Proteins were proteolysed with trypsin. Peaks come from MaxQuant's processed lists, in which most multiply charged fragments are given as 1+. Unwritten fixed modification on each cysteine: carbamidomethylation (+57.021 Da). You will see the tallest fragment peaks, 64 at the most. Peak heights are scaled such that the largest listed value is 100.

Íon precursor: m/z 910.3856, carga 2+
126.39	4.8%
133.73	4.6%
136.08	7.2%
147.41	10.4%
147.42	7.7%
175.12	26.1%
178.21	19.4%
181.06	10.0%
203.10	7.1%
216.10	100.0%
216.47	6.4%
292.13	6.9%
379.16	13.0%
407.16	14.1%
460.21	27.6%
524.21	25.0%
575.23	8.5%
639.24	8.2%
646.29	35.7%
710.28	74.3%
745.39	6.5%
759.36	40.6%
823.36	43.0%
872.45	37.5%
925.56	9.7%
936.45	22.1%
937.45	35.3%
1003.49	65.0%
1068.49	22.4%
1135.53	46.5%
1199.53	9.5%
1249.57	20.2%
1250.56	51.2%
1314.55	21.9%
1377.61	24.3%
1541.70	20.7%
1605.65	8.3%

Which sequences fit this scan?
1) SQYQDMMLLADSM(+15.99)DR - very high, 99%

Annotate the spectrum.
216.10: b2
710.28: y6
1003.49: y9-CH4SO
823.36: y7
759.36: y7-CH4SO
872.45: y8-CH4SO
460.21: y8-NH3²⁺
175.12: y1
524.21: y4
1377.61: y12-CH4SO
936.45: y8
407.16: int(YQD)
379.16: b3
639.24: y5
136.08: Imm-Y

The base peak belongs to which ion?
The signal at m/z 216.10 corresponds to b2, namely the first 2 residues (SQ), charge 1+.

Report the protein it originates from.
Vacuolar protein sorting-associated protein 13 (LOC113507727, A0A7E5X254, Trichoplusia ni), residues 294 to 308.

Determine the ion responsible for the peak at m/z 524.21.
Peak at m/z 524.21, assigned y4: the last 4 residues (SMDR), charge 1+.

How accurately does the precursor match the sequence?
From the calculated m/z, 910.3866, an error of -1.1 ppm follows.